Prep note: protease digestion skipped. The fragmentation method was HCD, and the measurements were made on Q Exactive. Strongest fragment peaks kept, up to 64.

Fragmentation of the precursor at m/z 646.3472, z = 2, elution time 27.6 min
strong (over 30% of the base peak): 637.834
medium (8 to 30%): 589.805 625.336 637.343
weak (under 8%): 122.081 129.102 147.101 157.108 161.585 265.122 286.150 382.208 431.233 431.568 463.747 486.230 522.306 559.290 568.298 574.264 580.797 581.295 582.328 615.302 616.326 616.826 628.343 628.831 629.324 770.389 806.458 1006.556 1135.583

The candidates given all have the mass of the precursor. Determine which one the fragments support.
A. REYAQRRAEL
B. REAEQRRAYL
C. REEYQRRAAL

Answer B: REAEQRRAYL. Count the b and y ions that match: 5 for A, 10 for B and 5 for C.

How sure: 0.99
Peak assignments: {"286.15": "b2", "463.75": "b7(2+)", "486.23": "b4", "522.31": "y4", "559.29": "y9-18(2+)", "568.30": "y9(2+)", "580.80": "b9(2+)", "581.30": "b9(2+) 13C", "637.34": "precursor-18(2+)", "637.83": "precursor-17(2+)", "770.39": "b6", "806.46": "y6", "1006.56": "y8", "1135.58": "y9"}